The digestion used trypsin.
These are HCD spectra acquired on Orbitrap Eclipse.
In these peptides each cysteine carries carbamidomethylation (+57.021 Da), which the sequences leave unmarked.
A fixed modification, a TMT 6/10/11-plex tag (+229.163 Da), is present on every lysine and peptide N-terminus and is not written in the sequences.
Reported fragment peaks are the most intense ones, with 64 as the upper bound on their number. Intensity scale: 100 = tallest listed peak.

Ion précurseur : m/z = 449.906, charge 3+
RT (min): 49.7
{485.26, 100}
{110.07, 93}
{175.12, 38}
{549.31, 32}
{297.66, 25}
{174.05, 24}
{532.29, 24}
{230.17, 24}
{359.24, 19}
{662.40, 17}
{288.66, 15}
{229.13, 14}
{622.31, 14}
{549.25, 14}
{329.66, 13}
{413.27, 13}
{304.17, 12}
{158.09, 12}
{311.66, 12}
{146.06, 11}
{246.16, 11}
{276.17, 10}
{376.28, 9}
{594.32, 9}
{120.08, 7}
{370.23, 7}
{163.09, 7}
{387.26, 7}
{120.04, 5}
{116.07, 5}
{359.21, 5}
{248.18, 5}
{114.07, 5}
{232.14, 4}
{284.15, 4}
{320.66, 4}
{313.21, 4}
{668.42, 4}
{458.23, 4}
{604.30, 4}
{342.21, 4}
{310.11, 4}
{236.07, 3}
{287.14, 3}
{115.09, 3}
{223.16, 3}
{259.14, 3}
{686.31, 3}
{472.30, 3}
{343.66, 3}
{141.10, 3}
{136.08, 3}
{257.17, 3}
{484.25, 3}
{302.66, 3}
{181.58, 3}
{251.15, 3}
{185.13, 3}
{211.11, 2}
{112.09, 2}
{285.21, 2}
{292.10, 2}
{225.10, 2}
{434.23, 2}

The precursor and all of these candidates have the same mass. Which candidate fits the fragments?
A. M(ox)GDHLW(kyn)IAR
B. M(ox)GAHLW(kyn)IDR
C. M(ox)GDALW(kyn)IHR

Option A. Matches (b and y ions) = 9 for A, 2 for B and 3 for C.

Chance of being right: 0.90
Peaks accounted for: imm. H = 110.07, imm. R-NH3 = 112.09, y1-NH3 = 158.09, y1 = 175.12, IA internal = 185.13, HL-CO internal = 223.16, y2-NH3 = 229.13, tag ion = 230.17, y2 = 246.16, HL internal = 251.15, LW(kyn)-CO internal = 276.17, LW(kyn) internal = 304.17, GDH internal = 310.11, y3-NH3 = 342.21, b4++ = 343.66, y3 = 359.24, b2-CH4SO = 370.23, b2 = 434.23, b3-CH4SO = 485.26, y4-NH3 = 532.29, b3 = 549.25, y4 = 549.31, b4-CH4SO = 622.31, y5 = 662.40, b4 = 686.31